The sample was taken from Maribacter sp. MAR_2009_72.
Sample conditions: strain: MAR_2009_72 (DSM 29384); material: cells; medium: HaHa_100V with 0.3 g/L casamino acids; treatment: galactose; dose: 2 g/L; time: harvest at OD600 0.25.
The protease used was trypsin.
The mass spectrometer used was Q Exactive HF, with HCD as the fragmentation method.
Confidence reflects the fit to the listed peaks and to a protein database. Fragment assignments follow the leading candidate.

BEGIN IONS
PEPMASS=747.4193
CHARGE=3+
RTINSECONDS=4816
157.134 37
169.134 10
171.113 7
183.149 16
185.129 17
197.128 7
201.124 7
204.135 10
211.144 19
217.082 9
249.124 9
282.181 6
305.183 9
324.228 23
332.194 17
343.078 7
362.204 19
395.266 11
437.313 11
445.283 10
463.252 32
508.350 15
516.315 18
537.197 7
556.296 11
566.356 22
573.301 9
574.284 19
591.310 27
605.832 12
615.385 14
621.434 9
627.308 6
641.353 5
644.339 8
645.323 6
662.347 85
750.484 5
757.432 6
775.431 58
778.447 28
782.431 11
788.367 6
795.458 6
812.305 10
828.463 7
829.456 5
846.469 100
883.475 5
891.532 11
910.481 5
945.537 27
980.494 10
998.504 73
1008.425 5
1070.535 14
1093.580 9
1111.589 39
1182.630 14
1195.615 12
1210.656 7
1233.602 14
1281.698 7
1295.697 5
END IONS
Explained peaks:
204.135  y2
305.183  y3
362.204  y4
463.252  y5
591.310  y6
662.347  y7
775.431  y8
846.469  y9
945.537  y10
185.129  b2
282.181  b3
395.266  b4
508.350  b5
621.434  b6
1182.630  b11
573.301  y6-18
574.284  y6-17
644.339  y7-18
645.323  y7-17
828.463  y9-18
157.134  a2
171.113  VA internal
183.149  IP-28 internal
211.144  IP internal
217.082  ES internal
324.228  IPI internal
437.313  IPIL internal
566.356  PILLE internal
Best candidate: AIPILLESETDLVALAQTGTGK (high)
Chemical formula: C99H170N24O34 | Theoretical neutral mass: 2239.2311 Da | Cleavages seen: 15 of 21 | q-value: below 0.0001 | Order taken from the database: A1-I2, E7-D11, G21-K22